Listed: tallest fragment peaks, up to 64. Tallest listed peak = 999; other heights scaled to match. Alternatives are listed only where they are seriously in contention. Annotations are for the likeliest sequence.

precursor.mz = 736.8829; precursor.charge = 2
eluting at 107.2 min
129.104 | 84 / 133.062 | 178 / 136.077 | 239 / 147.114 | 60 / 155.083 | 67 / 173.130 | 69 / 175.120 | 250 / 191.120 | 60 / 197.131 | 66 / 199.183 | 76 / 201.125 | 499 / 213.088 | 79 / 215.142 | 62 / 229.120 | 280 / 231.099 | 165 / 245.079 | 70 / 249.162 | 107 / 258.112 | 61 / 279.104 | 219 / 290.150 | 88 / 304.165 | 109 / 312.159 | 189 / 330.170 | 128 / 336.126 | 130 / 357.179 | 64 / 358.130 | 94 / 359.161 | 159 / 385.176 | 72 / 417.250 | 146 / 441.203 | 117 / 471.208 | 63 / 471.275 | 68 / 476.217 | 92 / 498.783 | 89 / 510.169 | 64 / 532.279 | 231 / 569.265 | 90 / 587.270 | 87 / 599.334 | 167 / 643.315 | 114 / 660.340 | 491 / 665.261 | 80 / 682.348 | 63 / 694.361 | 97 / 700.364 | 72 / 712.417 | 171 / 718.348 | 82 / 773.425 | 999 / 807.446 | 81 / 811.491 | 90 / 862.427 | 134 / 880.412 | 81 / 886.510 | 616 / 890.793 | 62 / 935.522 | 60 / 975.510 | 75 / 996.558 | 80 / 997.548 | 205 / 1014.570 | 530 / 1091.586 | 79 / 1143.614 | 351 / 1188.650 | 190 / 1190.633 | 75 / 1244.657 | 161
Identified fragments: y1 (175.120); int LT-H2O (197.131); a2 (201.125); int TE-H2O (213.088); int LT (215.142); b2 (229.120); int TE (231.099); int EQ (258.112); y2 (304.165); b3-H2O (312.159); b3 (330.170); int LQD (357.179); int TEQ (359.161); y3 (417.250); b4-H2O (441.203); y8-H2O(2+) (498.783); y4 (532.279); b5-H2O (569.265); b5 (587.270); y5-NH3 (643.315); y5 (660.340); b6-H2O (682.348); b6 (700.364); y6 (773.425); y7 (886.510); y8-H2O (996.558); y8-NH3 (997.548); y8 (1014.570); y9 (1143.614); y10 (1244.657)
Possible sequences: {"DLTEQILQDIER": "99%"}
Modifications: none
Calculated monoisotopic mass: 1471.7518 Da
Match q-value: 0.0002

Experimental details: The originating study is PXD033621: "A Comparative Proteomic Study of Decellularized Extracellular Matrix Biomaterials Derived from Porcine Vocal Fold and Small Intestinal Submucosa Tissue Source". Organism: Sus scrofa. Experimental condition: material: small intestinal submucosa; treatment: decellularized (commercial). Proteolysis: trypsin. Measurements were performed with Orbitrap Fusion as the instrument.